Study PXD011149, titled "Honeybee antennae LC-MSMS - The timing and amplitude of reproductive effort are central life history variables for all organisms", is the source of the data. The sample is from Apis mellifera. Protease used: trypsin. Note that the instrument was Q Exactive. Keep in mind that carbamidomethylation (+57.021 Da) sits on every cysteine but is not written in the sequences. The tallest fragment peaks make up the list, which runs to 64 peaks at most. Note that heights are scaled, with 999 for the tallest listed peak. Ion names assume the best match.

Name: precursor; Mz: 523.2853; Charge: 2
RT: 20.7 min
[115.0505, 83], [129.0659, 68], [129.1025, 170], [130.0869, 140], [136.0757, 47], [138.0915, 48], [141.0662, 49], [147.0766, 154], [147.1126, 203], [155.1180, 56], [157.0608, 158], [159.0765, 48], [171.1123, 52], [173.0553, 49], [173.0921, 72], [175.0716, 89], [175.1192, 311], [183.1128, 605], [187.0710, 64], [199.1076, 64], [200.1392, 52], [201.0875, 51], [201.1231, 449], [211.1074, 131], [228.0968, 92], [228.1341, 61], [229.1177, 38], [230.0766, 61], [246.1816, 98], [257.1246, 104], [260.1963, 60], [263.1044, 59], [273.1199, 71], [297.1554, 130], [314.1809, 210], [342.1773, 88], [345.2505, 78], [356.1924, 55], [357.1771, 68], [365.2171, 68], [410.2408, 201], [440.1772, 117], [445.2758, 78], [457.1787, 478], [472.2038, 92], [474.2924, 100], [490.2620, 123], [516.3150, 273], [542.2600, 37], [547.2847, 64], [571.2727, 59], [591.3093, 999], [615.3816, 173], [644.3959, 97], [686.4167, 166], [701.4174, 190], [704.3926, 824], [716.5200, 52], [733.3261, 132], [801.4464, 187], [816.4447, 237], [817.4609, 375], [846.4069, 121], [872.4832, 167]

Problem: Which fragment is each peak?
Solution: 175.1192 y1+ +R | 490.2620 y4+ +TVD | 591.3093 y5+ +T | 704.3926 y6+ +I | 115.0505 b2+ +GG | 342.1773 b4+ +NL | 273.1199 y2-NH3+ | 314.1809 a4+

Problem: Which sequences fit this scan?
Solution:
#1 GGNLITTVDR (confidence 90%)
Likely also present: EVDGGLEVVK (2+), giving 147.1126 y1+ | 229.1177 b2+ | 246.1816 y2+ | 345.2505 y3+ | 474.2924 y4+ | 571.2727 b6+ | 644.3959 y6+ | 701.4174 y7+ | 816.4447 y8+